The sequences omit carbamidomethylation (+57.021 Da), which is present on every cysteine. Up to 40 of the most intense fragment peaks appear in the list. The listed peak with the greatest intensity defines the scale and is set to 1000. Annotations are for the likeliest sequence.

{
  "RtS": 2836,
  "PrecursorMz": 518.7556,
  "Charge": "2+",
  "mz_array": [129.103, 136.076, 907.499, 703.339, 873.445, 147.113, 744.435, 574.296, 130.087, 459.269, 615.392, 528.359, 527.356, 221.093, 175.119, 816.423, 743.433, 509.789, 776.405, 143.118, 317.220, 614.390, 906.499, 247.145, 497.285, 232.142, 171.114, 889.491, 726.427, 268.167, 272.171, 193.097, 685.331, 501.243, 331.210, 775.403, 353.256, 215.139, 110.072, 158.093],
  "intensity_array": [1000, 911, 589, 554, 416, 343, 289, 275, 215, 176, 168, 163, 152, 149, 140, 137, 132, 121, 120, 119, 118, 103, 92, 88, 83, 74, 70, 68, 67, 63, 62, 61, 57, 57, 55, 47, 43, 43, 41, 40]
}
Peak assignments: 175.119: y(1) +R; 232.142: y(2) +G; 331.210: y(3) +V; 459.269: y(4) +Q; 574.296: y(5) +D; 703.339: y(6) +E; 816.423: y(7) +I; 873.445: y(8) +G; 221.093: b(2) +YG; 158.093: y(1)-NH3; 685.331: y(6)-H2O; 193.097: a(2); 143.118: int(GI-CO); 171.114: int(GI); 136.076: immonium Y
Candidates, best first:
#1 YGIEDQVGR (confident, 99%)
Monoisotopic mass: 1035.4985 Da | Precursor error: -1.8 ppm | Backbone bonds with an ion: 8 of 8 | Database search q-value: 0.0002 | Order not shown by the fragments: none

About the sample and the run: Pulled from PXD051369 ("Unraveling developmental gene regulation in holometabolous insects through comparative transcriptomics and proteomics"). Taxonomy: Bombyx mori. Sample details: material: whole animal; time: pupa, day 3 post-pupation; stage: pupa. Proteins were proteolysed with trypsin. Instrument: Orbitrap Exploris 480, HCD.